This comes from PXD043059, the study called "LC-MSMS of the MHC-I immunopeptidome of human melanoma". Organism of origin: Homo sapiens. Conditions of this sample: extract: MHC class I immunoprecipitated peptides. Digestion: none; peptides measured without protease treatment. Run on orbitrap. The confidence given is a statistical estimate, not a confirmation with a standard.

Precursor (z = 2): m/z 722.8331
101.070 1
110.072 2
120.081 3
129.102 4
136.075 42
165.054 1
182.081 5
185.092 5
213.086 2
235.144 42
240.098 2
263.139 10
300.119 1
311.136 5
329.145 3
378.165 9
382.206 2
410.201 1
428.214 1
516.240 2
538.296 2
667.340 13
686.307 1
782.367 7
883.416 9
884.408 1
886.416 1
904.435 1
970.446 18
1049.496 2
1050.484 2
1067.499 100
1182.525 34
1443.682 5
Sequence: YVDPSTDERLSY (99%)
Modifications: none
Molecular formula: C63H93N15O24
Monoisotopic mass: 1443.6518 Da
Bond coverage: 8 of 11
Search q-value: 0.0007
Protein match: Plectin (PLEC, Q15149)
Location: 3983-3994
Organism: Homo sapiens
Neutral mass: 1443.652 Da
Annotated peaks: 1067.499: y9; 235.144: a2; 136.075: imm Y; 1182.525: y10; 970.446: y8; 667.340: y5; 263.139: b2; 883.416: y7; 378.165: b3; 782.367: y6; 185.092: internal-PS; 182.081: y1; 538.296: y4; 213.086: internal-DP; 1049.496: y9-H2O; 686.307: internal-PSTDER; 300.119: internal-DPS